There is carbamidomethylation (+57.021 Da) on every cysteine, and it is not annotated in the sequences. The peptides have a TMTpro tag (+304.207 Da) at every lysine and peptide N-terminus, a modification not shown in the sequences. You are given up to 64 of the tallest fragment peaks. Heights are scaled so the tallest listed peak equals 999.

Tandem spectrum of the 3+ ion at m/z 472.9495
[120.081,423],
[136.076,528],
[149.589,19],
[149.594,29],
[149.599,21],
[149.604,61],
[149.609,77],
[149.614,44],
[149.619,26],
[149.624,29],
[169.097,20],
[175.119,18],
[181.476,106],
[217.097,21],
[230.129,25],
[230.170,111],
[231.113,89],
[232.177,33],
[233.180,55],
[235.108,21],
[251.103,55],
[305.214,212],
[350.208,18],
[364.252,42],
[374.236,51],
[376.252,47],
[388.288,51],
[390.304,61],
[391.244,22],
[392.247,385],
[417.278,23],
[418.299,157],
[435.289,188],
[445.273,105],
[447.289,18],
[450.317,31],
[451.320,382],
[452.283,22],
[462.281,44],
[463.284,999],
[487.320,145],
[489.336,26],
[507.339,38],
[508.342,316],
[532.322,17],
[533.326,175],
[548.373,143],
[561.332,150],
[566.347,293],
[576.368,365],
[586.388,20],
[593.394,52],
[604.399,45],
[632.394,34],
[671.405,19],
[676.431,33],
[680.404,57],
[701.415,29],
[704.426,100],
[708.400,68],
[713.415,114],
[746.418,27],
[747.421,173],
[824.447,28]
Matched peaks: 451.32 is y(1) +K, 566.35 is y(2) +D, 713.42 is y(3) +F, 392.25 is b(1) +S, 463.28 is b(2) +A, 576.37 is b(3) +L, 704.43 is b(4) +Q, 824.45 is y(4)-NH3, 445.27 is b(2)-H2O, 364.25 is a(1), 435.29 is a(2), 548.37 is a(3), 676.43 is a(4), 120.08 is imm F, 305.21 is whole tag
Call: SALQFDK
Confidence in the match: 98%
Molecular formula: C52[13C]14H107N11[15N]4O18 | Precursor mass error: -0.2 ppm | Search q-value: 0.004 | Source protein: Rootletin (Crocc, Q8CJ40) | Residues: 1860-1866 | Observed mass: 1415.827 Da

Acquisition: Species in the dataset: Homo sapiens and Mus musculus. Peptides were generated by digestion with trypsin. MS2 spectra: HCD, acquired on Orbitrap Eclipse.